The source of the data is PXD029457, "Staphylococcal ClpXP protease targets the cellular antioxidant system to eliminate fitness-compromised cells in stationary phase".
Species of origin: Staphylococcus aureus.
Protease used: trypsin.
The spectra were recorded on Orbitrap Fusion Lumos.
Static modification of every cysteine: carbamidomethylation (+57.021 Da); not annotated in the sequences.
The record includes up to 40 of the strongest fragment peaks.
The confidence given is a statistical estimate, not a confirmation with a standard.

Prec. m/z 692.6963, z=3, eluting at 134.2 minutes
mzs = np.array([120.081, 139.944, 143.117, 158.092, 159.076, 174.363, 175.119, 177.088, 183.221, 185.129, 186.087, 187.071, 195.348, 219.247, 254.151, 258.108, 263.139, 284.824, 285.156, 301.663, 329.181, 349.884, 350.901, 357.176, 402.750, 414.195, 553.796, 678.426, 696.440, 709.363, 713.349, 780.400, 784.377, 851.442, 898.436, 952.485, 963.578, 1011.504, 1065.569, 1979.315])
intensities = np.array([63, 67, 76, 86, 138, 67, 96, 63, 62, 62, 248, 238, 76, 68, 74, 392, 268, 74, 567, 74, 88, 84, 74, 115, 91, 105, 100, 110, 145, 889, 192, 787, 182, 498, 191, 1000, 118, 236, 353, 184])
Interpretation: N[+0.9840]AAVGDALANILTAAGYNVTR
Conf.: 95%
Modifications: deamidation on N1 | Molecular formula: C89H146N26O31 | Share of listed intensity explained: 70% | Bonds covered: 13 of 20 | Source protein: Arginine--tRNA ligase (argS, Q932F6) | Position in protein: 143-163 | Protein's organism: Staphylococcus aureus | Neutral mass: 2075.067 Da
Marked peaks: 158.092 is y1-NH3 | 159.076 is a2 | 175.119 is y1 | 185.129 is internal-AL | 186.087 is internal-AN | 187.071 is b2 | 258.108 is b3 | 329.181 is a4 | 357.176 is b4 | 414.195 is b5 | 709.363 is y6 | 713.349 is b8 | 780.400 is y7 | 784.377 is b9 | 851.442 is y8 | 898.436 is b10 | 952.485 is y9 | 1011.504 is b11 | 1065.569 is y10